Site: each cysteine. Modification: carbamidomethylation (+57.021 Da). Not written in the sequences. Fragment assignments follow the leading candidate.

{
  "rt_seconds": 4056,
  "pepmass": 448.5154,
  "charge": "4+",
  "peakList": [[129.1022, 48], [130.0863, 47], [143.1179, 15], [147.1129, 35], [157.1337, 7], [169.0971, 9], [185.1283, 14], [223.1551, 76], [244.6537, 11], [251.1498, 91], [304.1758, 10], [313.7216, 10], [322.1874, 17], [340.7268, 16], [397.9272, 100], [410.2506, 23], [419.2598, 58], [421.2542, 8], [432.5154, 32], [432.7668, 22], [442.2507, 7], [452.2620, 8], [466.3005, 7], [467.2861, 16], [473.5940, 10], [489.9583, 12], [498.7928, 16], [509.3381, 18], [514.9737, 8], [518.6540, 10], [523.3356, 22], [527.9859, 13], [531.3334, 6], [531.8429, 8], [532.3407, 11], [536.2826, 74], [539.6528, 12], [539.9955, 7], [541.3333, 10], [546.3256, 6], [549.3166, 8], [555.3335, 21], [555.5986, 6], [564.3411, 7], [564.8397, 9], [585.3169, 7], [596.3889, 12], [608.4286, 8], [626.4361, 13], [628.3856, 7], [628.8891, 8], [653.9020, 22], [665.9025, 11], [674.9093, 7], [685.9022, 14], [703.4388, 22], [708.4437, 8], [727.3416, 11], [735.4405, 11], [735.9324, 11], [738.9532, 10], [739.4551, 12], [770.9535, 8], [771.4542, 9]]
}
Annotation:
- y(1), 147.1129
- y(5), 626.4361
- y(5)^2+, 313.7216
- y(10)^2+, 628.3856
- y(10)^3+, 419.2598
- y(11)^2+, 685.9022
- y(12)^2+, 735.4405
- y(13)^2+, 770.9535
- b(2), 251.1498
- b(3), 322.1874
- b(4), 421.2542
- b(5), 536.2826
- b(12)^3+, 473.5940
- y(1)-18, 129.1022
- y(1)-17, 130.0863
- y(10)-64^2+, 596.3889
- y(11)-64^2+, 653.9020
- y(12)-64^2+, 703.4388
- y(13)-64^2+, 738.9532
- b(3)-18, 304.1758
- a(2), 223.1551
- parent-64^4+, 432.5154
- int. LA-28, 157.1337
- int. LA, 185.1283
- parent-64^4+ isotope, 432.7668
- y(10)^2+ isotope, 628.8891
- y(13)-64^2+ isotope, 739.4551
- y(13)^2+ isotope, 771.4542
Likeliest peptide: HLAVDIRM(ox)VNPRLLK, secure
Elemental formula: C79H139N25O20S; Measured neutral mass: 1790.032 Da; Order not shown by the fragments: H1-L2, I6-N10, P11-R12

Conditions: Material from Trichoplusia ni was analysed. Sample conditions: strain: High Five cells; material: purified recombinant human UBR4/KCMF1/CALM1 complex with copurified insect proteins; extract: HisTrap affinity and size-exclusion purification. enzyme=trypsin. Spectra from Orbitrap Exploris 480, fragmentation method HCD.